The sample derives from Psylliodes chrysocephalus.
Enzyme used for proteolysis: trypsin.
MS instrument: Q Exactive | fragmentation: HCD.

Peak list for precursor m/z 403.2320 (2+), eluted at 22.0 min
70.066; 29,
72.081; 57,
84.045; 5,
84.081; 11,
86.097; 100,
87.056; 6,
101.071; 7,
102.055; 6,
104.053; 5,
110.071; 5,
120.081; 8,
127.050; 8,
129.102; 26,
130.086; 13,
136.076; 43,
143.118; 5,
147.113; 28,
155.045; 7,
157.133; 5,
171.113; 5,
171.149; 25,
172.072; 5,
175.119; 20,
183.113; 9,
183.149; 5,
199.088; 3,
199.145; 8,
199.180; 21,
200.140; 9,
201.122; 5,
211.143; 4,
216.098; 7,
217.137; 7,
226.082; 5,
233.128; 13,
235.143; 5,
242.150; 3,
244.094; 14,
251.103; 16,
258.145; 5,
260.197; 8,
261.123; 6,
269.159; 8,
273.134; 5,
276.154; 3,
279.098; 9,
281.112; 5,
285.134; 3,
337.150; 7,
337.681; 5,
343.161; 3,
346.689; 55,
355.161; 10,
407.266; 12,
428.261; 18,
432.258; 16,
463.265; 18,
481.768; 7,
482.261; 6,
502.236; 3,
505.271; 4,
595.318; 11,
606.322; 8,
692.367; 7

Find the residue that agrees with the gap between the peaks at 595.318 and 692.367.
The gap is 97.049, which matches proline (P), residue mass 97.053.

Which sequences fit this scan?
IPYSGIR, 0.85

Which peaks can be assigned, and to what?
y1: 175.119
y4: 432.258
y5: 595.318
y6: 692.367
y6^2: 346.689
b2: 211.143
y6-18^2: 337.681
a2: 183.149
int(SGI): 258.145
imm(P): 70.066
imm(L/I): 86.097
imm(Y): 136.076